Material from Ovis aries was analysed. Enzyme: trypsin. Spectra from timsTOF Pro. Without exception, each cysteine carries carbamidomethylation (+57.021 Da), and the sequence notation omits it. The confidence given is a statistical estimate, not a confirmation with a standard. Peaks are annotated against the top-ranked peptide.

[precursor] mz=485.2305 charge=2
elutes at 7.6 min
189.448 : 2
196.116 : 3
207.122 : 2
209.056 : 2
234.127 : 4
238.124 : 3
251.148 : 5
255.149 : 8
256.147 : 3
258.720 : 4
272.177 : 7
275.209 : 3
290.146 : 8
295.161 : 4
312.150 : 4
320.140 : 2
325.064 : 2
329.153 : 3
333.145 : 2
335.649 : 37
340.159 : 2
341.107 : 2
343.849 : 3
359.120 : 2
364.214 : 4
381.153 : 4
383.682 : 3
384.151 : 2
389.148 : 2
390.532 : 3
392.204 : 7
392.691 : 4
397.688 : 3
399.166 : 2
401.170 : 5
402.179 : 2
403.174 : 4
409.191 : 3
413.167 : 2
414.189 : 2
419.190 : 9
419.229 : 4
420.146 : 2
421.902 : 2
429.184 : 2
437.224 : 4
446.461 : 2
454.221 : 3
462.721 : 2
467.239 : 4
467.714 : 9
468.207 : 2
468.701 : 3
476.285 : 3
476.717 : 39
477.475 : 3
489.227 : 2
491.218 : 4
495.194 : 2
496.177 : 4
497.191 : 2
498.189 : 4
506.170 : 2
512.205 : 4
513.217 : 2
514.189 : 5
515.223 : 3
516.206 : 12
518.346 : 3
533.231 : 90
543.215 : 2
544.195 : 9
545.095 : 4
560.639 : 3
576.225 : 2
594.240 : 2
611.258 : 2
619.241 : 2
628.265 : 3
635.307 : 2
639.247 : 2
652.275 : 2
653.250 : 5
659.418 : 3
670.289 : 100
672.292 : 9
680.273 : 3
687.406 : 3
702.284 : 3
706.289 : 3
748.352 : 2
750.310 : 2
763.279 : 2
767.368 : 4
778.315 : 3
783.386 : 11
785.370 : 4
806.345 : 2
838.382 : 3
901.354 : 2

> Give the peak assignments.
290.146 -> y2, 419.190 -> y3, 533.231 -> y4, 670.289 -> y5, 335.649 -> y5^2, 437.224 -> b3, 515.223 -> y4-18, 516.206 -> y4-17, 652.275 -> y5-18, 383.682 -> y6-17^2, 778.315 -> b6-17, 272.177 -> a2, 476.717 -> precursor-17^2, 251.148 -> int. LH, 341.107 -> int. NED-18, 359.120 -> int. NED, 381.153 -> int. HNE, 496.177 -> int. HNED

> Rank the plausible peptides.
WLHNEDR, near certain, 99%

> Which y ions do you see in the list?
y2, y3, y4 and y5.

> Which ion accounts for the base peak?
The identity of the m/z 670.289 peak is y5: the last 5 residues (HNEDR), charge 1+.